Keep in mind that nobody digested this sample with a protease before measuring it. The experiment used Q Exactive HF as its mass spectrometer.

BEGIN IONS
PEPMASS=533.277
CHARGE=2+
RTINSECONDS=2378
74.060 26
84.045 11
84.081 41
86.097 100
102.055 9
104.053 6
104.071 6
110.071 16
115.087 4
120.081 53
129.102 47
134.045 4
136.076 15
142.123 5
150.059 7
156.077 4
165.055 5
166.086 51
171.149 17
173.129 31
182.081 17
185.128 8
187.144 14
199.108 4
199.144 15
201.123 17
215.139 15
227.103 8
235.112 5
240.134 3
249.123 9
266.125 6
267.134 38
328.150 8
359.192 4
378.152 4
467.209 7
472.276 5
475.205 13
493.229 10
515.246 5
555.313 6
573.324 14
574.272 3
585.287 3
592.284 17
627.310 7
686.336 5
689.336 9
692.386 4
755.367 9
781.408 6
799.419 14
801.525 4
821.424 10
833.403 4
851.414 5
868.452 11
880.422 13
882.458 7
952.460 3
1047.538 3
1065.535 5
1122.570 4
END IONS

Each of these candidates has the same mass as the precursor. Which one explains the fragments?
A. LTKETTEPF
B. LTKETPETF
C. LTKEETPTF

B fits best. Matches among the b and y ions: 7 for A, 9 for B and 7 for C.

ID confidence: 0.99
Matched peaks:
  74.060 Imm-T
  84.045 Imm-E-H2O
  84.081 Imm-K-NH3
  86.097 Imm-L/I
  102.055 Imm-E
  120.081 Imm-F
  166.086 y1
  187.144 a2
  199.108 internal TP
  215.139 b2
  227.103 internal PE
  249.123 y2-H2O
  267.134 y2
  328.150 internal ETP
  359.192 internal TKE
  472.276 b4
  493.229 y4
  555.313 b5-H2O
  573.324 b5
  781.408 b7-H2O
  799.419 b7
  833.403 y7-H2O
  851.414 y7
  882.458 b8-H2O
  952.460 y8